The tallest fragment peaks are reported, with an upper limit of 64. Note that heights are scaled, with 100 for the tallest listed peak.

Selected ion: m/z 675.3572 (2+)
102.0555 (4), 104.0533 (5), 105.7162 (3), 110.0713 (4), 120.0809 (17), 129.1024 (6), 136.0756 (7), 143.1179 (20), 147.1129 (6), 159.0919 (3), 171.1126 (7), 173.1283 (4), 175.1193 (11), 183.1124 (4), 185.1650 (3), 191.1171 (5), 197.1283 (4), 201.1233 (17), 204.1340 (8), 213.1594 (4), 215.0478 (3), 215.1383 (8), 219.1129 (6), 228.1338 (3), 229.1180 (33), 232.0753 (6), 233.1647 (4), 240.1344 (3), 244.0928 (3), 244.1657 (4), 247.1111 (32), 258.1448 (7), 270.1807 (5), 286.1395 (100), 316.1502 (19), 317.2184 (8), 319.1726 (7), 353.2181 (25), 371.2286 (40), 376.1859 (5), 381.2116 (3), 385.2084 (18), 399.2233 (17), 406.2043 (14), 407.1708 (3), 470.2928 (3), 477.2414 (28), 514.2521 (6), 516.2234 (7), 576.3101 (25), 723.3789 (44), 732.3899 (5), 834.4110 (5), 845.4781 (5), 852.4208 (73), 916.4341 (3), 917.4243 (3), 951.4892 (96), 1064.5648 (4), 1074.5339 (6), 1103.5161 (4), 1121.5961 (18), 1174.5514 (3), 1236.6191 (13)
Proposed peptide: IDGIVEFVASGSR
Match confidence: 99%
Modified residues: none
Molecular formula: C59H96N16O20
Theoretical neutral mass: 1348.6987 Da
Error: +0.9 ppm
Share of listed intensity explained: 74%
Protein's organism: Psylliodes chrysocephalus
Precursor neutral mass: 1348.700 Da
Peaks accounted for: immonium E = 102.0555, immonium F = 120.0809, internal GI-28 = 143.1179, internal GI = 171.1126, y1 = 175.1193, internal IV-28 = 185.1650, a2 = 201.1233, internal IV = 213.1594, b2 = 229.1180, a3 = 258.1448, internal GIV = 270.1807, b3 = 286.1395, y3 = 319.1726, a4 = 371.2286, internal VEF = 376.1859, b4-18 = 381.2116, internal DGIV = 385.2084, b4 = 399.2233, y4 = 406.2043, y5 = 477.2414, y6 = 576.3101, y7 = 723.3789, y8-18 = 834.4110, y8 = 852.4208, y9 = 951.4892, y10 = 1064.5648, y11 = 1121.5961, y12 = 1236.6191

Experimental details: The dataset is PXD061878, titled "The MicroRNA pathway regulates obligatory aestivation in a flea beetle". The sample material stems from Psylliodes chrysocephalus. Enzyme: trypsin. Instrument = Q Exactive; fragmentation = HCD.